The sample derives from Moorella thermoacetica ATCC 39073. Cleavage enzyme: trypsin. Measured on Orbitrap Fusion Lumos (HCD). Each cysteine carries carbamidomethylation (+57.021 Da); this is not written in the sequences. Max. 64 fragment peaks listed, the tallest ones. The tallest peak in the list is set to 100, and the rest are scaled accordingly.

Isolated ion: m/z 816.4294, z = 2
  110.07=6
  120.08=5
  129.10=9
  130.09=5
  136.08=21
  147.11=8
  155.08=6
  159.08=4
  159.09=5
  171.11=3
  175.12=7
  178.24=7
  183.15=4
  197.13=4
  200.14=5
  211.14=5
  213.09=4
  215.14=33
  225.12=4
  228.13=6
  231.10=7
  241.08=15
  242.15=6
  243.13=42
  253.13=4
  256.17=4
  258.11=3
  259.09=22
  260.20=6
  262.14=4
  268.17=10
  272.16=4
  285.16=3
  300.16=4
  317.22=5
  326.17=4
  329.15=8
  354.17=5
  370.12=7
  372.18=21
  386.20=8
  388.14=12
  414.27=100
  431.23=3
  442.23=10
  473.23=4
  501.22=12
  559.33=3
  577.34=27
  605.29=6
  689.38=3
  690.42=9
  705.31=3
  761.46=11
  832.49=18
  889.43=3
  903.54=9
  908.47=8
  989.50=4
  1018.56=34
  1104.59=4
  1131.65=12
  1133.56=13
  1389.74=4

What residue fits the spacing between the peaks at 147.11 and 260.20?
Taking the difference yields 113.09, in agreement with leucine or isoleucine (L/I), residue mass 113.08.

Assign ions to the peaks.
y1-H2O	129.10
y1-NH3	130.09
imm. Y	136.08
y1	147.11
PG internal	155.08
GL internal	171.11
a2	215.14
b2-H2O	225.12
EE-CO internal	231.10
EE-H2O internal	241.08
b2	243.13
AAL internal	256.17
DAA internal	258.11
EE internal	259.09
y2	260.20
PGL internal	268.17
LDA internal	300.16
y3	317.22
DAAA internal	329.15
b3-H2O	354.17
EEE-H2O internal	370.12
b3	372.18
EEE internal	388.14
y4	414.27
LYPG internal	431.23
a4	473.23
b4	501.22
y5	577.34
y6	690.42
y7	761.46
y8	832.49
y9	903.54
y10	1018.56
y11	1131.65
y13	1389.74

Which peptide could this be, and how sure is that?
IEEELDAAALYPGLK [99%]

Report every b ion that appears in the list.
b2, b3 and b4.

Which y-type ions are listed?
y1, y2, y3, y4, y5, y6, y7, y8, y9, y10, y11 and y13.

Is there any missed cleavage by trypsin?
Zero missed sites.